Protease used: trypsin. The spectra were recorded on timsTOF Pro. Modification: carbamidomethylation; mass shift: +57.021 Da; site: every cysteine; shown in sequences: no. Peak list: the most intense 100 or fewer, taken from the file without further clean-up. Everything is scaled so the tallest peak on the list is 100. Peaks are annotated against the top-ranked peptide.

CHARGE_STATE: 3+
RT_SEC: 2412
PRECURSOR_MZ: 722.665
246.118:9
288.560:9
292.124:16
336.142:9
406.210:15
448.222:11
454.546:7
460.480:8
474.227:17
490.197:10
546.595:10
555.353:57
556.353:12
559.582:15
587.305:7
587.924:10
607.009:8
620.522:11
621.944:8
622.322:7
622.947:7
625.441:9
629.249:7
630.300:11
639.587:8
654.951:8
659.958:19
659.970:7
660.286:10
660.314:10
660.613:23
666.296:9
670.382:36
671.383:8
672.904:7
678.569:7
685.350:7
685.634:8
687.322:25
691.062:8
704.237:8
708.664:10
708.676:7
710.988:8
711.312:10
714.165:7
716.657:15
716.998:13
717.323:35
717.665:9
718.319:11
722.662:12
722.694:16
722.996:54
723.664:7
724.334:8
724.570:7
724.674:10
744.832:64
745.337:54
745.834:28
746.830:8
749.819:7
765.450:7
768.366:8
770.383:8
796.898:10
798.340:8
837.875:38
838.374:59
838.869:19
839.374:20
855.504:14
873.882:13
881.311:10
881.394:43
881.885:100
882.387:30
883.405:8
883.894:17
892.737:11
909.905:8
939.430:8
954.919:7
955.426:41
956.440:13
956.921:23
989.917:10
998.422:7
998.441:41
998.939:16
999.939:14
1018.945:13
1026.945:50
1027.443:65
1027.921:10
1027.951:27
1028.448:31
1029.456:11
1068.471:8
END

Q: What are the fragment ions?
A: 555.35 y(5), 670.38 y(6) +D, 855.50 y(8) +GK, 630.30 y(11)++ +CDE, 687.32 y(12)++ +N, 744.83 y(13)++ +D, 837.88 y(14)++ +W, 881.39 y(15)++ +S, 954.92 y(16)++ +F, 998.44 y(17)++ +S, 1026.95 y(18)++ +G, 989.92 y(17)-NH3++, 474.23 b(5)-H2O, 660.31 b(6)-H2O, 716.66 p-H2O+++, 722.66 p+++, 292.12 int(GSF), 556.35 y(5) M+1, 671.38 y(6) M+1, 745.34 y(13)++ M+1, 745.83 y(13)++ M+2, 838.37 y(14)++ M+1, 838.87 y(14)++ M+2, 839.37 y(14)++ M+3, 998.94 y(17)++ M+1, 1027.44 y(18)++ M+1, 1027.95 y(18)++ M+2, 1028.45 y(18)++ M+3

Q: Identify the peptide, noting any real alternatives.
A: LGSFSWDNCDEGKDPAVIR, 99%

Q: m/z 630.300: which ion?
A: Peak at m/z 630.300, assigned y(11)++: the last 11 residues (CDEGKDPAVIR), charge 2+.

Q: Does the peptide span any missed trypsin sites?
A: 1 left uncut: after K13.